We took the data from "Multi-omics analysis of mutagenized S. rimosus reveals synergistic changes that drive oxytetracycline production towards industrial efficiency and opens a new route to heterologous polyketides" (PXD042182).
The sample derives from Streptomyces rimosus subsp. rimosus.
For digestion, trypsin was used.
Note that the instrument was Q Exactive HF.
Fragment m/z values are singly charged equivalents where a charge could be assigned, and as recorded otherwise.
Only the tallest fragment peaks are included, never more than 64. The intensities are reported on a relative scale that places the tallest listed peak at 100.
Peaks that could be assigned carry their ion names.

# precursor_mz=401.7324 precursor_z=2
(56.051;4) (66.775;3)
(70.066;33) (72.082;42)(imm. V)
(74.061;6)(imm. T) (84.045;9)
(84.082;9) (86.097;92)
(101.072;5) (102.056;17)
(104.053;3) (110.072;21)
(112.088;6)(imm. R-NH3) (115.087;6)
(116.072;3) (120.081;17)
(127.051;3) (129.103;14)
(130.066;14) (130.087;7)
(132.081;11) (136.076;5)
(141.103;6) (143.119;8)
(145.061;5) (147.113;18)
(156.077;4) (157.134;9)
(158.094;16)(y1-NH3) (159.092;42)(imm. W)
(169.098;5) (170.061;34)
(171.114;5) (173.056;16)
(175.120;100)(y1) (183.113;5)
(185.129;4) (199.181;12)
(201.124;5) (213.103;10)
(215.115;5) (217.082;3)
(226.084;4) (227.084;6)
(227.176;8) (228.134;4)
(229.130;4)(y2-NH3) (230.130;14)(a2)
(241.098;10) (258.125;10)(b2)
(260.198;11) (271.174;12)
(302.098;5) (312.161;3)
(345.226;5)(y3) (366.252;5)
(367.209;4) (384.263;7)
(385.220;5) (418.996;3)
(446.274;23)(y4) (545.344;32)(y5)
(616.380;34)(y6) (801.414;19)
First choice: WAVTVAR
Probability: 98%
Modifications: none
Molecular formula: C37H59N11O9
Intensity explained: 38%
Bond coverage: 5 of 6
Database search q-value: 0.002
Species: Streptomyces rimosus
Measured neutral mass: 801.450 Da
Order not fixed by the main ion series: V5-A6